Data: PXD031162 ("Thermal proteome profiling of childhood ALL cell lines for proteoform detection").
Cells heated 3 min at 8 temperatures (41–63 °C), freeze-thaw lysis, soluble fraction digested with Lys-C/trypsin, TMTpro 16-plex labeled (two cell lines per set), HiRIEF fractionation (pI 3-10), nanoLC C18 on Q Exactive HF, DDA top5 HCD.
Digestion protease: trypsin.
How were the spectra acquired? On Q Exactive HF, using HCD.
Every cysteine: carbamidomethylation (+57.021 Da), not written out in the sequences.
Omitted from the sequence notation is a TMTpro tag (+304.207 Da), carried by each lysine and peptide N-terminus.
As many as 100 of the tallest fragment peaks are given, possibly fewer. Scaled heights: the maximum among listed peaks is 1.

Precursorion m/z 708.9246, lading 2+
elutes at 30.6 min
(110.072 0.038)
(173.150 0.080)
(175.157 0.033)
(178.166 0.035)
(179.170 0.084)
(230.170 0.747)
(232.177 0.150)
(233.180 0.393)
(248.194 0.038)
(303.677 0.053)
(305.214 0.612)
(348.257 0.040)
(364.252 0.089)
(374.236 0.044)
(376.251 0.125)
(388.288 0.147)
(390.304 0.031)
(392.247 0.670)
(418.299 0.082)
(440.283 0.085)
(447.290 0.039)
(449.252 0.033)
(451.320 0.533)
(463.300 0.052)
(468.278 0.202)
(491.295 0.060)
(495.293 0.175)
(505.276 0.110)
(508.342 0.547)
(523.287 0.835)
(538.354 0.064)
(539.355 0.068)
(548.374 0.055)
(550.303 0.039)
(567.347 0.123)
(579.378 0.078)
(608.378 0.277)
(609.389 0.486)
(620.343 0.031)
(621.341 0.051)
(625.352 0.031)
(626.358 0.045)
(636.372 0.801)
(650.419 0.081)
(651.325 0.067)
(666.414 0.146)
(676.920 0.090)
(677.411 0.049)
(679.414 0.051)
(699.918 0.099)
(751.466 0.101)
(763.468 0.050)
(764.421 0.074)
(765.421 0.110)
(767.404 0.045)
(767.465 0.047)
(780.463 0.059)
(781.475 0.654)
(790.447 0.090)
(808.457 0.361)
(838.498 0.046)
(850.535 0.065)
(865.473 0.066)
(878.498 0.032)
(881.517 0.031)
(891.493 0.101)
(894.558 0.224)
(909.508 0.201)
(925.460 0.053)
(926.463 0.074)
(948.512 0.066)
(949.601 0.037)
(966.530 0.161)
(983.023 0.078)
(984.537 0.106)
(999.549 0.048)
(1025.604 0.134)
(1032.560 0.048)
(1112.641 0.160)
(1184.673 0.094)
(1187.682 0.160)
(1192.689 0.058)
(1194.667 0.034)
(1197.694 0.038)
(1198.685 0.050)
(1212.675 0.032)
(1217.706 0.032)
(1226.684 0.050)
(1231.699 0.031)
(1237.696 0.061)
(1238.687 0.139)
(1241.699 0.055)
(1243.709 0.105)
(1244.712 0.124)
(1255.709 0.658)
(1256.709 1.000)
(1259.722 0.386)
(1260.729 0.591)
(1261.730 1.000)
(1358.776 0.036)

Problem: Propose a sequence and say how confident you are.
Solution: SMIATTGK (99%)

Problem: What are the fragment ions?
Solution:
451.320: y1 +K
508.342: y2 +G
609.389: y3 +T
781.475: y5 +AT
894.558: y6 +I
1025.604: y7 +M
392.247: b1 +S
523.287: b2 +M
636.372: b3 +I
808.457: b5 +AT
909.508: b6 +T
966.530: b7 +G
763.468: y5-H2O
505.276: b2-H2O
790.447: b5-H2O
891.493: b6-H2O
948.512: b7-H2O
364.252: a1
495.293: a2
608.378: a3
780.463: a5
699.918: prec-H2O++
305.214: tag ion

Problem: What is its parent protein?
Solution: Protein PRRC2C (PRRC2C, Q9Y520), residues 2647 to 2654.

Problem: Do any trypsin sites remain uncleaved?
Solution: No missed sites.